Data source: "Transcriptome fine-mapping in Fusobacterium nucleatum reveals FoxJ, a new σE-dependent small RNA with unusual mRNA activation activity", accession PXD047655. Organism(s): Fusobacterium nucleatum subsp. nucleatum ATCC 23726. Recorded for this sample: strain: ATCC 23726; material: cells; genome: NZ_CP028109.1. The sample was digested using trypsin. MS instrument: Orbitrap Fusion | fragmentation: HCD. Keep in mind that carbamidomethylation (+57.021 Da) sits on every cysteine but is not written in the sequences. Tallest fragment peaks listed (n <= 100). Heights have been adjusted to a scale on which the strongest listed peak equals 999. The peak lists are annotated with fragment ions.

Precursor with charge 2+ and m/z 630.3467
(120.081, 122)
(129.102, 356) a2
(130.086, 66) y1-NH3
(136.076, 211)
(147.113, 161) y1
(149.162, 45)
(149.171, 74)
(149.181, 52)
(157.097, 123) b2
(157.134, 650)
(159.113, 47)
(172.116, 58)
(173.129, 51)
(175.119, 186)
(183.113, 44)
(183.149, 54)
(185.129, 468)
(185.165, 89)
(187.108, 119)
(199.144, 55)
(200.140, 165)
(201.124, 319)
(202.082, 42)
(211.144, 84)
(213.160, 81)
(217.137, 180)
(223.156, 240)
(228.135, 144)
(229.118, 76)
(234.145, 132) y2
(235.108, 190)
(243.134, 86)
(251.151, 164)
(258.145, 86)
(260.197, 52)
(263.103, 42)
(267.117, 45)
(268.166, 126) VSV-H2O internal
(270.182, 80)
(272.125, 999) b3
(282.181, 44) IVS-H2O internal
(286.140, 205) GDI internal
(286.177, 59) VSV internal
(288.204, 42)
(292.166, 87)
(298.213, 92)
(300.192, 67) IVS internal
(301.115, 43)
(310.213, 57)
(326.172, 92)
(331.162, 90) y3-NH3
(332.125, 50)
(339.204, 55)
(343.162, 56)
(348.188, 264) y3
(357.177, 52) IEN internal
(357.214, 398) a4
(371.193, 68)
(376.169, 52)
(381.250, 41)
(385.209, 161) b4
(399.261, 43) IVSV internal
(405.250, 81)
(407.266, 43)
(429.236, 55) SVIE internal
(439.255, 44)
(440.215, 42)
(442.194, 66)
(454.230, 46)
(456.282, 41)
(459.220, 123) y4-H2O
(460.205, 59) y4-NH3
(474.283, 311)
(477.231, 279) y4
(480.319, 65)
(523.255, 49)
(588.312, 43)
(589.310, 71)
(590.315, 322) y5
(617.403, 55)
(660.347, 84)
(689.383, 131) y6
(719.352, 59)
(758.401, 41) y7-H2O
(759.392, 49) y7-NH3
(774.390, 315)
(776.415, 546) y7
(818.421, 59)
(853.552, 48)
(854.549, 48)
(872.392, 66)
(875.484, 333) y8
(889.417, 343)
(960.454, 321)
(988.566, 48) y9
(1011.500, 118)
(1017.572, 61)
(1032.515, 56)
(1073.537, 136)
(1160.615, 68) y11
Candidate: VGDIVSVIENSK
Assignment confidence: confident, 99%
Theoretical neutral mass: 1258.6769 Da
Intensity explained: 41%
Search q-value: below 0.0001
Species: Fusobacterium nucleatum
Measured neutral mass: 1258.679 Da